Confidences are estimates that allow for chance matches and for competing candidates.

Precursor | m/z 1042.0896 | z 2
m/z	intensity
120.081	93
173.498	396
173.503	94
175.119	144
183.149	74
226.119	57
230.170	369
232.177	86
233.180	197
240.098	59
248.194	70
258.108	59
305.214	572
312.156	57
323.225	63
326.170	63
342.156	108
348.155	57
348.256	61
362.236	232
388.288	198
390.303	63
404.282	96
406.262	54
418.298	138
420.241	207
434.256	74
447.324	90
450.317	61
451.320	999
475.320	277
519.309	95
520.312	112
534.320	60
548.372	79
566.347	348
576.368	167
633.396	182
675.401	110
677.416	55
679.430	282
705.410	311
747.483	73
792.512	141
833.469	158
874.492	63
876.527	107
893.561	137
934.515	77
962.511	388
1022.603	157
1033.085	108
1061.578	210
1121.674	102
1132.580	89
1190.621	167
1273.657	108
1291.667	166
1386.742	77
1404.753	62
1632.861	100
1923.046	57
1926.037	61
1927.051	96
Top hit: [+304.2071]-GLTEQEVETILDK[+304.2071]
Confidence: firm, 99%
PTMs: a TMTpro tag on the N-terminus and a TMTpro tag on K13
Formula: C79[13C]14H157N17[15N]4O31
Share of listed intensity explained: 59%
Cleavages seen: 12 of 12
Organism: Rattus norvegicus
Precursor neutral mass: 2082.165 Da
Order not shown by the fragments: none
Interpreted peaks: 240.098 -> int EQ-H2O | 258.108 -> int EQ | 305.214 -> whole tag | 362.236 -> b1 | 447.324 -> a2 | 451.320 -> y1 | 475.320 -> b2 | 548.372 -> a3 | 566.347 -> y2 | 576.368 -> b3 | 677.416 -> a4 | 679.430 -> y3 | 705.410 -> b4 | 792.512 -> y4 | 833.469 -> b5 | 893.561 -> y5 | 934.515 -> a6 | 962.511 -> b6 | 1022.603 -> y6 | 1033.085 -> p-H2O^2+ | 1061.578 -> b7 | 1121.674 -> y7 | 1190.621 -> b8 | 1273.657 -> b9-H2O | 1291.667 -> b9 | 1386.742 -> b10-H2O | 1404.753 -> b10 | 1632.861 -> b12

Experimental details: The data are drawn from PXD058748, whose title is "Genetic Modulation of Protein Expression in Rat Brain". Sampled organism(s): Rattus norvegicus. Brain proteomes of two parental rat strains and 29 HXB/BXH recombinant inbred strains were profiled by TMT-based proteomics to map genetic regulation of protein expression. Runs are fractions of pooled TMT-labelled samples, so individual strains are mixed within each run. Sample details: material: whole brain. Enzyme used for proteolysis: trypsin. Instrument = Orbitrap Fusion; fragmentation = HCD.